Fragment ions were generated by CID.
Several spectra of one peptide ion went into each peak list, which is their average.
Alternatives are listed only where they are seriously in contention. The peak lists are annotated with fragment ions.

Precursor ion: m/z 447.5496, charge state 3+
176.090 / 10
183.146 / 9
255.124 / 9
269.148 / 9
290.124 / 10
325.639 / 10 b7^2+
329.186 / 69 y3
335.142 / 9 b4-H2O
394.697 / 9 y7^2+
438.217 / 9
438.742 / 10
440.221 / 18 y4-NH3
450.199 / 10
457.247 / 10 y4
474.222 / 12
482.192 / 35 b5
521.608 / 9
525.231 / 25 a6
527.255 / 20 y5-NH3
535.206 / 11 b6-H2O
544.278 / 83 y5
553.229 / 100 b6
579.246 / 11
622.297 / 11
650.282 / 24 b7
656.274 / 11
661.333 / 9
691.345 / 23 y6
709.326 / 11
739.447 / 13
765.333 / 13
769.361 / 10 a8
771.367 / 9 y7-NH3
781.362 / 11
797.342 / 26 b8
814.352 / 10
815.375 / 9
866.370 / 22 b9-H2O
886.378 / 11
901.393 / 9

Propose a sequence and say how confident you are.
GASHEAPFSQPGR, probability 0.99

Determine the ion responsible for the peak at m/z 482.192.
The peak at m/z 482.192 is assigned to b5, which represents the first 5 residues (GASHE), charge 1+.

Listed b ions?
b5, b6, b7 and b8.

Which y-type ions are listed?
y3, y4, y5, y6 and y7.